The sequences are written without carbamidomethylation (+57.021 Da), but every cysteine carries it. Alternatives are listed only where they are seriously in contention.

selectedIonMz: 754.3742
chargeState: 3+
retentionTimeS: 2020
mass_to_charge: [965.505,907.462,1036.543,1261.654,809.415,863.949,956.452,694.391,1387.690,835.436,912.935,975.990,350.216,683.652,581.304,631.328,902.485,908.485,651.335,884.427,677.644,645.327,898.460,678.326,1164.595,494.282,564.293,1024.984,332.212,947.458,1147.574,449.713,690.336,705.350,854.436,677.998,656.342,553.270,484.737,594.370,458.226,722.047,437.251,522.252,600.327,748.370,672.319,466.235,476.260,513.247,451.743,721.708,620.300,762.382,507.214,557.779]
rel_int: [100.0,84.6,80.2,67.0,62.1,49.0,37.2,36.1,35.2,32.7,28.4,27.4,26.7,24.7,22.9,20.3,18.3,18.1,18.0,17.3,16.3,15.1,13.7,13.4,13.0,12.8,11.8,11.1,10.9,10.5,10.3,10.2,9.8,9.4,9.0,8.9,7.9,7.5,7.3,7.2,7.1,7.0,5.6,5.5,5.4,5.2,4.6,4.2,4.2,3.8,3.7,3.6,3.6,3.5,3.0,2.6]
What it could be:
1) LVHSGPGKGS[Phospho]PQAGVDLSFATR, 0.99
Molecular formula: C95H154N29O33P
Mass error: +0.3 ppm
Bonds covered: 12 of 21
Protein: Beta-1-syntrophin (SNTB1, Q13884)
Species: Homo sapiens
Peak identities:
y9	965.505
y19-98(2+)	907.462
y10	1036.543
y12	1261.654
y7	809.415
y18-98(2+)	863.949
y19(2+)	956.452
y6	694.391
y14-98	1387.690
b18-98(2+)	835.436
y18(2+)	912.935
y20-98(2+)	975.990
b3	350.216
y20(3+)	683.652
y5	581.304
y12(2+)	631.328
b10-98	902.485
y8	908.485
b18(2+)	884.427
y11	1164.595
y20(2+)	1024.984
b3-18	332.212
y11-17	1147.574
parent-98(3+)+i	722.047
b4	437.251
parent-18(3+)	748.370
b5-18	476.260
b10-98(2+)	451.743
parent-98(3+)	721.708

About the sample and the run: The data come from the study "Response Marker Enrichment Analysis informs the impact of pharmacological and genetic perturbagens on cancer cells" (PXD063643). Taxon: Homo sapiens. Sample conditions: strain: P31/FUJ; material: acute myeloid leukaemia cell line cells; health: acute myeloid leukaemia; treatment: cytarabine; dose: 2 µM; time: 6 h; extract: phosphopeptide enrichment (TiO2). Digest: trypsin. These spectra were measured on Q Exactive.